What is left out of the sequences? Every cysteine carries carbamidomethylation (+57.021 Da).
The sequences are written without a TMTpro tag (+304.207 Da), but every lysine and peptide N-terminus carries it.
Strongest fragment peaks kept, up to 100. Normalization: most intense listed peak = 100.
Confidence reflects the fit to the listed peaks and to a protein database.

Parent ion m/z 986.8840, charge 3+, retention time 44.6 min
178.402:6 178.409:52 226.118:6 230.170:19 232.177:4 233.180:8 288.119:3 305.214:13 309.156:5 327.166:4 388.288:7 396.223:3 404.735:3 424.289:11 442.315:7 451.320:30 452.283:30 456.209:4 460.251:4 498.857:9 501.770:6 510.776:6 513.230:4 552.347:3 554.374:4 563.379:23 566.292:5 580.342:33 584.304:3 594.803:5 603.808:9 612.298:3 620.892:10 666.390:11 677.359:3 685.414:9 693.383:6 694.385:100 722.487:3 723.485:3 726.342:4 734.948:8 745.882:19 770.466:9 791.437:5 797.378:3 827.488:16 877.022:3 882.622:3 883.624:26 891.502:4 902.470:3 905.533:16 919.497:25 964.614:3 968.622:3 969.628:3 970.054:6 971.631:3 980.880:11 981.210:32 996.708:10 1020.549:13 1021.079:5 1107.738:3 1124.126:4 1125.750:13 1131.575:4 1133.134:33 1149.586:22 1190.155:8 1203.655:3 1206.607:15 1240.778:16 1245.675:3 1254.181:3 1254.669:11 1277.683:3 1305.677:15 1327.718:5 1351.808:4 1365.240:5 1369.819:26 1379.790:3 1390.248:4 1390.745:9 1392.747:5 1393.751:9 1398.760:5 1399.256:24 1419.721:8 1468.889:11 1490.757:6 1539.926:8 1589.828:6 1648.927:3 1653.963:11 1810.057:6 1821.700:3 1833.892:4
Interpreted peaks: {"internal-PQ": 226.118, "internal-TEG": 288.119, "whole tag": 305.214, "internal-PQT-H2O": 309.156, "internal-PQT": 327.166, "a1": 424.289, "y2^2": 442.315, "y1": 451.320, "b1": 452.283, "internal-PQTE": 456.209, "y3^2": 498.857, "internal-PQTEG": 513.230, "a2": 552.347, "y4-H2O^2": 554.374, "y4^2": 563.379, "b2": 580.342, "internal-PQTEGV": 612.298, "y5^2": 620.892, "a3": 666.390, "b3-NH3": 677.359, "y6^2": 685.414, "b3": 694.385, "y7^2": 734.948, "y8^2": 770.466, "b4": 791.437, "y9^2": 827.488, "y10^2": 877.022, "y2": 883.624, "a5": 891.502, "b5-NH3": 902.470, "y11^2": 905.533, "b5": 919.497, "y12^2": 970.054, "precursor-H2O^3": 980.880, "precursor-NH3^3": 981.210, "y3": 996.708, "b6": 1020.549, "y4-H2O": 1107.738, "y15-H2O^2": 1124.126, "y4": 1125.750, "b7-H2O": 1131.575, "y15^2": 1133.134, "b7": 1149.586, "y16^2": 1190.155, "b8": 1206.607, "y5": 1240.778, "y17^2": 1254.181, "b17^2": 1254.669, "a9": 1277.683, "b9": 1305.677, "y6-H2O": 1351.808, "y6": 1369.819, "b10": 1419.721, "y7": 1468.889, "b11": 1490.757, "y8": 1539.926, "b12": 1589.828, "y9": 1653.963, "y11": 1810.057, "b14": 1833.892}
Rank 1: FQNPQTEGVNAVEDEIKK
Match confidence: 0.99
PTMs: only the fixed ones
Chemical formula: C112[13C]21H215N27[15N]6O41
Precursor error: +0.7 ppm
Backbone bonds with an ion: 17 of 17
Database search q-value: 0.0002
Protein's organism: Homo sapiens
Neutral mass: 2957.630 Da
Stretches of unproven order: none

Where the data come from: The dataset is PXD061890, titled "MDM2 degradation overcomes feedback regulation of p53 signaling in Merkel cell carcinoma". The sample is from Homo sapiens. The digestion used trypsin. Fragmentation: HCD; instrument: Orbitrap Fusion Lumos.